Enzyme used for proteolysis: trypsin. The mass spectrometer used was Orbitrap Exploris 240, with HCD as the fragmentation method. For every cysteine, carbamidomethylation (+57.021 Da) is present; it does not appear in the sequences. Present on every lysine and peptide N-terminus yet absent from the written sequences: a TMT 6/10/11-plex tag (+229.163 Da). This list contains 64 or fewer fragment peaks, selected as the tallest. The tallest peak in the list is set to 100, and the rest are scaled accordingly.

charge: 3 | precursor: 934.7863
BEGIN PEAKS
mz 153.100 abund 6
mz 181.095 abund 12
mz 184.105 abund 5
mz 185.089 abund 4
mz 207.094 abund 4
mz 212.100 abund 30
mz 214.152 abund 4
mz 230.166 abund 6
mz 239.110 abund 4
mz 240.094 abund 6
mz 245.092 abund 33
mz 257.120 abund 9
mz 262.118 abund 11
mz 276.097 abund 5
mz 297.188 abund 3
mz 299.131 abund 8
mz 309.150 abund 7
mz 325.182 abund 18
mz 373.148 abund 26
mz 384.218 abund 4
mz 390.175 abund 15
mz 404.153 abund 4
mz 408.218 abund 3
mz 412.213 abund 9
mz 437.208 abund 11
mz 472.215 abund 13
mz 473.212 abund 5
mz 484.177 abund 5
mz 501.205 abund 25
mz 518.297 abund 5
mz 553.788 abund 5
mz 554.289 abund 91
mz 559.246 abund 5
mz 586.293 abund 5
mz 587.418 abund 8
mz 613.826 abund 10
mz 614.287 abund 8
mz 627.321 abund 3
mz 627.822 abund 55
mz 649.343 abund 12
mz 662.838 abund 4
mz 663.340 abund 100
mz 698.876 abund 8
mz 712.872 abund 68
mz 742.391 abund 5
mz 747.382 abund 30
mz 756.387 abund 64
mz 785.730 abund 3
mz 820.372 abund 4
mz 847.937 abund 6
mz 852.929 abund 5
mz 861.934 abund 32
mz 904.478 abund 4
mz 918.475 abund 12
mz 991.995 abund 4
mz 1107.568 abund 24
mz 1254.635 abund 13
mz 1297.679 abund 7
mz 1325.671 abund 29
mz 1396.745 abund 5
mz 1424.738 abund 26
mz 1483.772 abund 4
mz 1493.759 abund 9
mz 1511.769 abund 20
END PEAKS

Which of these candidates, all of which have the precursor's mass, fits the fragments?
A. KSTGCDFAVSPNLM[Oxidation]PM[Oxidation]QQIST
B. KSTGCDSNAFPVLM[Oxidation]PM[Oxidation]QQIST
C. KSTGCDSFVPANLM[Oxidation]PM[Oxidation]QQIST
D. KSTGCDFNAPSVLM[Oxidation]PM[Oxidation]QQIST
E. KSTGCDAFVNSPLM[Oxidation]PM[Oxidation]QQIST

Answer: A, KSTGCDFAVSPNLM[Oxidation]PM[Oxidation]QQIST.

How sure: 0.99
Annotated peaks:
184.105 int. PN-CO
185.089 int. SP
207.094 y2
212.100 int. PN
230.166 intact tag
245.092 int. M[Oxidation]P
257.120 int. QQ
276.097 int. M[Oxidation]Q
299.131 int. SPN
325.182 int. PNL
373.148 int. PM[Oxidation]Q
404.153 int. M[Oxidation]QQ
412.213 int. SPNL
472.215 int. PNLM[Oxidation]
501.205 int. PM[Oxidation]QQ
554.289 b6(2+)
587.418 b1
614.287 int. PM[Oxidation]QQI
627.822 b7(2+)
663.340 b8(2+)
712.872 b9(2+)
747.382 b10-H2O(2+)
756.387 b10(2+)
820.372 y7
852.929 b12-H2O(2+)
861.934 b12(2+)
918.475 b13(2+)
991.995 b14(2+)
1107.568 b6
1254.635 b7
1297.679 a8
1325.671 b8
1396.745 a9
1424.738 b9
1483.772 a10
1493.759 b10-H2O
1511.769 b10